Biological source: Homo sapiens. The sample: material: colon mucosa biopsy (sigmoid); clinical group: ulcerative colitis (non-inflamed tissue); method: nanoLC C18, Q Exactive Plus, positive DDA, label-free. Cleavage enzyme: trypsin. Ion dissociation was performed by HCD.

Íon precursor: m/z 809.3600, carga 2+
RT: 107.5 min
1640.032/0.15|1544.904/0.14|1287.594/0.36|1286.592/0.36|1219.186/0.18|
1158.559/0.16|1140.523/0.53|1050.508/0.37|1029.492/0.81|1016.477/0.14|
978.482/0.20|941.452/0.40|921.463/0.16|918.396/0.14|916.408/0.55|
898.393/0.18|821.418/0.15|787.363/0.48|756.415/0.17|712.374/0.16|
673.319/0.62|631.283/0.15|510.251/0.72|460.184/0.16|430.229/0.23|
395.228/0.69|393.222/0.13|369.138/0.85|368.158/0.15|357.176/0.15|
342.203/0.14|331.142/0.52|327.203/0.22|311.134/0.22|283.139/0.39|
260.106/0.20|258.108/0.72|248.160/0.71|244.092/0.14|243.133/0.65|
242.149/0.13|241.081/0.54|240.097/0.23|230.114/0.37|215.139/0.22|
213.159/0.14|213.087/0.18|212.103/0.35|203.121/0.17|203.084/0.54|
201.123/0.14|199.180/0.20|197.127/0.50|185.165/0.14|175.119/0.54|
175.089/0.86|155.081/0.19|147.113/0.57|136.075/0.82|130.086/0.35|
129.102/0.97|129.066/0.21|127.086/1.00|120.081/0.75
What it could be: {"AMQEQLENYDFTK via the M+1 peak": "90%"}
Monoisotopic mass: 1615.7188 Da
Cleavages seen: 11 of 12
Protein: EH domain-containing protein 4 (EHD4, Q9H223)
Position in protein: 361-373
Order taken from the database: A1-M2
Identified fragments:
ion	m/z
immonium F	120.08
y1-H2O	129.10
y1-NH3	130.09
immonium Y	136.08
y1	147.11
a2	175.09
b2	203.08
internal-LE-CO	215.14
internal-QE-CO	230.11
internal-QE-H2O	240.10
internal-QL	242.15
internal-LE	243.13
internal-EN	244.09
y2	248.16
internal-QE	258.11
internal-MQ	260.11
b3	331.14
internal-LEN	357.18
y3	395.23
b4	460.18
y4	510.25
y5	673.32
y6	787.36
y7-H2O	898.39
y7	916.41
y8	1029.49
y9-NH3	1140.52
y10	1286.59
y10 isotope	1287.59